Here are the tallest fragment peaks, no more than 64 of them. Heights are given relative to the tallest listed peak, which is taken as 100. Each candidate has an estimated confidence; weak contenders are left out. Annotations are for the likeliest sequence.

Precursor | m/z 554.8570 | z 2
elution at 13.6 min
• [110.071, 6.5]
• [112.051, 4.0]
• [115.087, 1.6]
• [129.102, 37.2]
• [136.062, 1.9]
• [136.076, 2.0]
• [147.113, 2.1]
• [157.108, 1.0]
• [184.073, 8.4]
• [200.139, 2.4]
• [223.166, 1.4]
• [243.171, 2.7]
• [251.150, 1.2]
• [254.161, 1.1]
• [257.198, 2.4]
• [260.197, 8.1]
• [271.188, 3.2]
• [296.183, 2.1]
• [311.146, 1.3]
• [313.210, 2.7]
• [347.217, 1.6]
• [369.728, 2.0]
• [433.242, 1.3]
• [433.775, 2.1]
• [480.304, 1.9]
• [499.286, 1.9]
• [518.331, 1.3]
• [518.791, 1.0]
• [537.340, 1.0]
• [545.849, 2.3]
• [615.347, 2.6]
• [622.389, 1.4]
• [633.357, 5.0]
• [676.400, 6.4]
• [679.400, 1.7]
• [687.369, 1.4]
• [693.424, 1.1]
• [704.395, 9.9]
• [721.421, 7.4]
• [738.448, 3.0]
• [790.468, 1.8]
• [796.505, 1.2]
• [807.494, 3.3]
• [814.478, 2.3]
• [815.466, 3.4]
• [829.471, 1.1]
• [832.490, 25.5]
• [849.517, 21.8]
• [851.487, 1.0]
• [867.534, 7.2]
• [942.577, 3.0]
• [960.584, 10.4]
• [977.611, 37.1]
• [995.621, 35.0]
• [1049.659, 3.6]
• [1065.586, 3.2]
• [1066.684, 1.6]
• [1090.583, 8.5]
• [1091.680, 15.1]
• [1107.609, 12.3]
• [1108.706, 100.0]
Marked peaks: 1108.706 -> precursor | 977.611 -> b8 | 832.490 -> b7-NH3 | 849.517 -> b7 | 960.584 -> b8-NH3 | 704.395 -> b6-NH3 | 260.197 -> y2 | 721.421 -> b6 | 110.071 -> imm H | 633.357 -> b5-NH3 | 313.210 -> b2 | 243.171 -> y2-NH3 | 545.849 -> precursor-H2O 2+ | 296.183 -> b2-NH3 | 480.304 -> b8-H2O 2+ | 433.242 -> b3-NH3 | 796.505 -> y7 | 693.424 -> a6
Candidates:
* RRHLSAKKL, 0.99
Modified residues: none
Formula: C48H89N19O11
Monoisotopic mass: 1107.6989 Da
Intensity explained: 55%
Bond coverage: 4 of 8
Species: Homo sapiens
Observed mass: 1107.699 Da

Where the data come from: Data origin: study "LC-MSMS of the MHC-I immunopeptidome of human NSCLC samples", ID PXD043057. Organism of origin: Homo sapiens. Recorded for this sample: material: lung tumor tissue; clinical group: non-small cell lung carcinoma; extract: MHC class I immunoprecipitation (W6/32), eluted peptides. These peptides were analyzed without prior protease digestion. Acquisition instrument: orbitrap.